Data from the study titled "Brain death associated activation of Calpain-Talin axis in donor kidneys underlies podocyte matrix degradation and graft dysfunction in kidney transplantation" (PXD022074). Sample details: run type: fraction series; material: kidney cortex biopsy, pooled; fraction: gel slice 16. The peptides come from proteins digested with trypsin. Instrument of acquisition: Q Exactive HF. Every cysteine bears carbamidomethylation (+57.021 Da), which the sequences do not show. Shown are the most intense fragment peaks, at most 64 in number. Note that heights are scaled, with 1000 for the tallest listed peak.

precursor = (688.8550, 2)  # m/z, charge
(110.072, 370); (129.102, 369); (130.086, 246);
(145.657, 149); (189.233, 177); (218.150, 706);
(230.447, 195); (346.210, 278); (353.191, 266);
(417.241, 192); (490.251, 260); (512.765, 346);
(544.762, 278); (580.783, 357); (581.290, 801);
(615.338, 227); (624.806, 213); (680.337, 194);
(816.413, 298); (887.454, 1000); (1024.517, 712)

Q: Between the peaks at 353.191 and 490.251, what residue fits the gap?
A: They sit 137.060 apart, and that matches histidine (H) (residue mass 137.059).

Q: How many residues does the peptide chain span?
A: Residue count: 14.

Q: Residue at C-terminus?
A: The residue is lysine (K).

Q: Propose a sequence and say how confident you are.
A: KSHHANSPTAGAAK (confidence 99%)

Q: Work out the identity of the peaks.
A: y10 887.454 | y12^2 581.290 | y11 1024.517 | y2 218.150 | immonium H 110.072 | y1-H2O 129.102 | y11^2 512.765 | y9 816.413 | b11^2 544.762 | y4 346.210 | b3 353.191 | b4 490.251 | y1-NH3 130.086 | y7 615.338 | y13^2 624.806 | precursor-NH3^2 680.337 | y5 417.241

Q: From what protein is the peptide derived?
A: Microtubule-associated protein RP/EB family member 2 (MAPRE2, Q15555), residues 194 to 207.

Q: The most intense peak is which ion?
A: m/z 887.454 is identified as y10, representing the last 10 residues (ANSPTAGAAK), charge 1+.